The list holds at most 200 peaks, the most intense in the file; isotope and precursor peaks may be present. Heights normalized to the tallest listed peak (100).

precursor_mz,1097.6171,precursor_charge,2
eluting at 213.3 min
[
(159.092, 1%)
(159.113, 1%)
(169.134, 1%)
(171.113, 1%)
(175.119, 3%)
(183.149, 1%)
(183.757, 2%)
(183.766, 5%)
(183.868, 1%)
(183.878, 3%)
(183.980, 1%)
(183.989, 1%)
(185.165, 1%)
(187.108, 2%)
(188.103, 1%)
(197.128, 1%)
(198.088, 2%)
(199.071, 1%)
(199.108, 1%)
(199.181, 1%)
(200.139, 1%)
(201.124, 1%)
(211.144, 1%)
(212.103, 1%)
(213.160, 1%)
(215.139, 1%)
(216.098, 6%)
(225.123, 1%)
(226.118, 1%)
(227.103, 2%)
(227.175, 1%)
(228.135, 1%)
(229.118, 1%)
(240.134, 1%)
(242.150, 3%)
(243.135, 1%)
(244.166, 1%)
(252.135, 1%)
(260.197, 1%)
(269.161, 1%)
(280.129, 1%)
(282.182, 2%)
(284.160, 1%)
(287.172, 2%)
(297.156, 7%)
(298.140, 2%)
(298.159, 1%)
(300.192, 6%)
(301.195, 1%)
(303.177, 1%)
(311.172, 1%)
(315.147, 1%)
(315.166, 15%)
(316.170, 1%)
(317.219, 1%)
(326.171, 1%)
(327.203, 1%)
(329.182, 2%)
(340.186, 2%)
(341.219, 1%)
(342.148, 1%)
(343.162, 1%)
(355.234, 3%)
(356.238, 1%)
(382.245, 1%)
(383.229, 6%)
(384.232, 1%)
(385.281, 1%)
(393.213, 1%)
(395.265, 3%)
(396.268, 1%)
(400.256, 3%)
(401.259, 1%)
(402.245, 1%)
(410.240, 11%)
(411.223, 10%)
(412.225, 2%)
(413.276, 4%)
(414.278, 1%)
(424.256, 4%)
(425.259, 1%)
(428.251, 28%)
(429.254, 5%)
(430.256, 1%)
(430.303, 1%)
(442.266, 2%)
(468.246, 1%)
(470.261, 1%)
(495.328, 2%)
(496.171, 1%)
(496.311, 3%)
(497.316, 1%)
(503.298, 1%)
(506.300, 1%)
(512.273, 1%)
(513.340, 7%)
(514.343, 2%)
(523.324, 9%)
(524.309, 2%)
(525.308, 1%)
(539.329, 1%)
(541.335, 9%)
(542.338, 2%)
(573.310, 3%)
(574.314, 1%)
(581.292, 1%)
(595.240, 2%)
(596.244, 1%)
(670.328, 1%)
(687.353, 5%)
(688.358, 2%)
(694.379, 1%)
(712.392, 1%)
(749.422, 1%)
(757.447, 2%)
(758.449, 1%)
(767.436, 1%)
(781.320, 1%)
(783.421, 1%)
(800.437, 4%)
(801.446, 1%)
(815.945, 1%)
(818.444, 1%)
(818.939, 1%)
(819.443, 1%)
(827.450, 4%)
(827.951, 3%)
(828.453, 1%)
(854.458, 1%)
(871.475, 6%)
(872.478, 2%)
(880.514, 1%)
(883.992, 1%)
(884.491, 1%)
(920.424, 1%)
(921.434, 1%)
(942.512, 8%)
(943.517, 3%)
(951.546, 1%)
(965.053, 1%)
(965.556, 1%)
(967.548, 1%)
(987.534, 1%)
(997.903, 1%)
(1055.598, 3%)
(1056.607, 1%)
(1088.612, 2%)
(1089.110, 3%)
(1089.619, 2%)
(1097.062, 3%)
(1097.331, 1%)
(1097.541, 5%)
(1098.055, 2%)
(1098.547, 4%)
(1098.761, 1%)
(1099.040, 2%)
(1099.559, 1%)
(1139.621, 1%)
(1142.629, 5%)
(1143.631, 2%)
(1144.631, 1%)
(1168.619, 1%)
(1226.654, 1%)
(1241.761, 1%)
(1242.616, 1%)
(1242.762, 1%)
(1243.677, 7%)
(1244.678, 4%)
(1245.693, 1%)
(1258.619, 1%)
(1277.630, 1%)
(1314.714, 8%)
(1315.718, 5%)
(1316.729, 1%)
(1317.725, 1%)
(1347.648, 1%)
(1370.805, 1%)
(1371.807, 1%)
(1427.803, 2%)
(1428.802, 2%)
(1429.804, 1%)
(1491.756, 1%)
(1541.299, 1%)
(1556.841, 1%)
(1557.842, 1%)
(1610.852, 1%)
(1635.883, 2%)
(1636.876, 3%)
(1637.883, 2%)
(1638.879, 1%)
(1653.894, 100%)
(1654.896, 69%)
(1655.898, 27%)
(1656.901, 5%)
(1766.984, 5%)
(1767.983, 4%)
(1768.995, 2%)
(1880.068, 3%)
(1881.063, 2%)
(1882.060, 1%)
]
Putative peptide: QSVLIPELATSLAALNGNVQR [99%]
Modifications: none; Molecular formula: C95H164N28O31; Calculated mass: 2193.2117 Da; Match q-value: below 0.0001; Order taken from the database: Q1-S2, G17-N18
Interpreted peaks: 159.113: int(SV-CO); 175.119: y1; 183.149: int(IP-CO); 185.165: int(VL-CO); 187.108: int(SV); 188.103: a2; 198.088: b2-H2O; 199.071: b2-NH3; 199.108: int(PE-CO); 199.181: int(LI-CO); 200.139: int(LN-CO); 201.124: int(SL); 211.144: int(IP); 213.160: int(VL); 215.139: int(EL-CO); 216.098: b2; 225.123: int(EL-H2O); 227.103: int(PE); 227.175: int(LI); 228.135: int(LN); 243.135: int(EL); 282.182: int(SVL-H2O); 287.172: a3; 297.156: b3-H2O; 298.140: b3-NH3; 298.159: b3-H2O 13C; 300.192: int(SVL); 301.195: int(SVL) 13C; 303.177: y2; 315.166: b3; 316.170: b3 13C; 340.186: int(IPE); 400.256: a4; 401.259: a4 13C; 402.245: y3; 410.240: b4-H2O; 411.223: b4-NH3; 412.225: b4-NH3 13C; 413.276: int(SVLI); 414.278: int(SVLI) 13C; 428.251: b4; 429.254: b4 13C; 430.256: b4 13C2; 512.273: int(PELAT); 513.340: a5; 514.343: a5 13C; 523.324: b5-H2O; 524.309: b5-NH3; 525.308: b5-NH3 13C; 541.335: b5; 542.338: b5 13C; 573.310: y5; 574.314: y5 13C; 670.328: y6-NH3; 687.353: y6; 688.358: y6 13C; 749.422: b7-H2O; 767.436: b7; 800.437: y7; 801.446: y7 13C; 818.444: y16-H2O(2+); 818.939: y16-H2O(2+) 13C; 819.443: y16-H2O(2+) 13C2; 827.450: y16(2+); 827.951: y16(2+) 13C; 828.453: y16(2+) 13C2; 871.475: y8; 872.478: y8 13C; 880.514: b8; 883.992: y17(2+); 884.491: y17(2+) 13C; 942.512: y9; 943.517: y9 13C; 951.546: b9; 1055.598: y10; 1056.607: y10 13C; 1088.612: prec-H2O(2+); 1089.110: prec-H2O(2+) 13C; 1089.619: prec-H2O(2+) 13C2; 1142.629: y11; 1143.631: y11 13C; 1144.631: y11 13C2; 1226.654: y12-NH3; 1243.677: y12; 1244.678: y12 13C; 1314.714: y13; 1315.718: y13 13C; 1316.729: y13 13C2; 1317.725: y13 13C3; 1427.803: y14; 1428.802: y14 13C; 1429.804: y14 13C2; 1556.841: y15; 1557.842: y15 13C; 1635.883: y16-H2O; 1636.876: y16-NH3; 1637.883: y16-NH3 13C; 1638.879: y16-NH3 13C2; 1653.894: y16; 1654.896: y16 13C; 1655.898: y16 13C2; 1656.901: y16 13C3; 1766.984: y17; 1767.983: y17 13C; 1768.995: y17 13C2; 1880.068: y18; 1881.063: y18 13C; 1882.060: y18 13C2

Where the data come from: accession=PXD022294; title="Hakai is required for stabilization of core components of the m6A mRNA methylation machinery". Sample species: Drosophila melanogaster. Sample details: strain: S2R+; material: cells; genotype: control knockdown (lacZ dsRNA). Proteins were proteolysed with trypsin. Fragmentation: HCD; instrument: Q Exactive Plus.